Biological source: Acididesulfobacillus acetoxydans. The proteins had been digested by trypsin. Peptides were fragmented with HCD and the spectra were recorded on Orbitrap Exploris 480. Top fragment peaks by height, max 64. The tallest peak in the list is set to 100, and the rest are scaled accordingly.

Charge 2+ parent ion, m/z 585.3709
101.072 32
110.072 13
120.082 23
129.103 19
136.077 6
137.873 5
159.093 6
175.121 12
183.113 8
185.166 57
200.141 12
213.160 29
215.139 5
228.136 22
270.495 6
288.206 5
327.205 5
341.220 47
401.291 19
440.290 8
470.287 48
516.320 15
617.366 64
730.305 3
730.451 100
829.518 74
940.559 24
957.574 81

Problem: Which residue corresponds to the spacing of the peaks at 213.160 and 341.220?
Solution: Gap: 128.060 | Match: glutamine (Q) | Residue mass: 128.059

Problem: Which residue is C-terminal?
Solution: Arginine, symbol R.

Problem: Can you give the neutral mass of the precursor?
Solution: Take the m/z, subtract 1.00728, multiply what remains by 2, and you get 1168.727 Da.

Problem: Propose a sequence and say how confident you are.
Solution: LVQVITDLLR (confidence 0.99)

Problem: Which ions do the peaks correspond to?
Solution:
ion	m/z
Q immonium	101.072
y1	175.121
a2	185.166
internal-VQ-CO	200.141
b2	213.160
internal-IT	215.139
internal-VQ	228.136
y2	288.206
internal-VQV	327.205
b3	341.220
y3	401.291
b4	440.290
y8-H2O++	470.287
y4	516.320
y5	617.366
y6	730.451
y7	829.518
y8-NH3	940.559
y8	957.574

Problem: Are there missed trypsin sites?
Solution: There are none.